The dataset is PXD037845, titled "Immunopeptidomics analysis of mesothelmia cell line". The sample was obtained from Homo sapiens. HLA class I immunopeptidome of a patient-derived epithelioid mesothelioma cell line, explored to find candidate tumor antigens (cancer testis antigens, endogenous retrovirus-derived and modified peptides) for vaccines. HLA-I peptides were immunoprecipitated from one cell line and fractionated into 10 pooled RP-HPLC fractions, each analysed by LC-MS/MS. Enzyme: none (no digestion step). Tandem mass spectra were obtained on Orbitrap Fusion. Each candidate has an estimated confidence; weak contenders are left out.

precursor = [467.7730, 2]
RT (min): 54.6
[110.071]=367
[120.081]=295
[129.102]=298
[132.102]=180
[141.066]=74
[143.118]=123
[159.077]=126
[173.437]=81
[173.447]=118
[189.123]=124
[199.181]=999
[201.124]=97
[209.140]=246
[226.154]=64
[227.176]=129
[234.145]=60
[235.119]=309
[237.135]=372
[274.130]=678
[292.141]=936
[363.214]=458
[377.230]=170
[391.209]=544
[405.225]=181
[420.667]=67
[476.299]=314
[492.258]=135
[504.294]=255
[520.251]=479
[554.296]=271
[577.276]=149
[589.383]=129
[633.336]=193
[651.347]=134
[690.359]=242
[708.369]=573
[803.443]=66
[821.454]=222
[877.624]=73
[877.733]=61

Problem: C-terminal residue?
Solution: That is leucine or isoleucine (L/I).

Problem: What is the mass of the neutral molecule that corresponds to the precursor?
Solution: M = (m/z − 1.00728) × 2 = 933.531 Da.

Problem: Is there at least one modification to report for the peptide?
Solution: No, nothing to report.

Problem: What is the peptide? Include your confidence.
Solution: LLGPHVEGL (confidence 99%)

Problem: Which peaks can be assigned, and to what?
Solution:
132.10 y1
189.12 y2
554.30 y5
651.35 y6
708.37 y7
821.45 y8
227.18 b2
803.44 b8
633.34 y6-H2O
690.36 y7-H2O
199.18 a2
292.14 GPH internal
391.21 GPHV internal
405.23 LGPH internal
520.25 PHVEG internal
110.07 Imm-H

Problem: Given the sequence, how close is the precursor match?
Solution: The expected m/z is 467.7715, making the error +3.3 ppm.

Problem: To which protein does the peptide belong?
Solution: Mesothelin (MSLN, Q13421), residues 550 to 558.

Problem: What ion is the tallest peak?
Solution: Peak m/z 199.181 -> a2: the first 2 residues (LL), charge 1+, minus CO.